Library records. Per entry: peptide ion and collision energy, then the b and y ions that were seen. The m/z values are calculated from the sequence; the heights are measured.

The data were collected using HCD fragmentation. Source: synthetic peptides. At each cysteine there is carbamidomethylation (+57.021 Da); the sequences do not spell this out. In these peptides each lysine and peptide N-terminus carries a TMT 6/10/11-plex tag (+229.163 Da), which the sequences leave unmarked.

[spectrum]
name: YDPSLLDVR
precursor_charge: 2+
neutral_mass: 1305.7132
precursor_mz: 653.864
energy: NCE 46
175.119 : 96 "y_1+"
274.187 : 100 "y_2+"
389.214 : 2 "y_3+"
393.234 : 12 "b_1+"
508.260 : 45 "b_2+"
605.313 : 3 "b_3+"
692.345 : 14 "b_4+"
799.467 : 19 "y_7+"
805.429 : 5 "b_5+"
1033.540 : 1 "b_7+"

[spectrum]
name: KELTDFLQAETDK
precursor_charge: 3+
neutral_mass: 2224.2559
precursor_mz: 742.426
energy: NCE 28
358.739 : 5 "b_2++"
376.276 : 26 "y_1+"
415.281 : 5 "b_3++"
460.748 : 5 "y_6++"
465.805 : 5 "b_4++"
491.303 : 13 "y_2+"
517.290 : 1 "y_7++"
523.318 : 78 "b_5++"
592.350 : 32 "y_3+"
596.853 : 41 "b_6++"
653.395 : 65 "b_7++"
717.424 : 100 "b_8++"
721.393 : 39 "y_4+"
752.942 : 52 "b_9++"
792.430 : 46 "y_5+"
817.464 : 34 "b_10++"
867.988 : 9 "b_11++"
920.489 : 19 "y_6+"
925.501 : 13 "b_12++"
1033.573 : 3 "y_7+"
1045.629 : 4 "b_5+"
1180.641 : 7 "y_8+"
1192.698 : 3 "b_6+"
1305.782 : 5 "b_7+"

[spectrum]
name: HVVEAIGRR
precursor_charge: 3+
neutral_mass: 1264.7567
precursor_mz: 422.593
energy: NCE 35
175.119 : 58 "y_1+"
184.118 : 13 "b_1++"
233.652 : 14 "b_2++"
251.166 : 17 "y_4++"
283.187 : 12 "b_3++"
286.685 : 43 "y_5++"
347.708 : 31 "b_4++"
351.206 : 8 "y_6++"
367.229 : 100 "b_1+"
383.226 : 13 "b_5++"
388.242 : 25 "y_3+"
400.741 : 15 "y_7++"
450.275 : 10 "y_8++"
466.298 : 79 "b_2+"
501.326 : 15 "y_4+"
546.330 : 7 "b_8++"
565.366 : 22 "b_3+"
572.363 : 22 "y_5+"
694.409 : 25 "b_4+"
701.405 : 15 "y_6+"
765.446 : 15 "b_5+"
800.474 : 10 "y_7+"
899.542 : 10 "y_8+"

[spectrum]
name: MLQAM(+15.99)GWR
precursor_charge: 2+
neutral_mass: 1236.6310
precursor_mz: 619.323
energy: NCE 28
175.119 : 98 "y_1+"
361.211 : 100 "b_1+"
418.220 : 23 "y_3+"
474.295 : 53 "b_2+"
602.353 : 69 "b_3+"
636.292 : 17 "y_5+"
673.390 : 53 "b_4+"
764.351 : 13 "y_6+"
820.426 : 36 "b_5+"
877.435 : 60 "y_7+"
1063.527 : 12 "b_7+"

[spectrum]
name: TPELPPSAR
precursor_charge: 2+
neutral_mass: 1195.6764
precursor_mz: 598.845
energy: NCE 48
175.119 : 93 "y_1+"
246.156 : 16 "y_2+"
331.218 : 86 "b_1+"
333.188 : 5 "y_3+"
428.271 : 1 "b_2+"
430.241 : 21 "y_4+"
527.294 : 72 "y_5+"
557.313 : 100 "b_3+"
640.378 : 35 "y_6+"
670.397 : 36 "b_4+"
769.420 : 3 "y_7+"
866.473 : 23 "y_8+"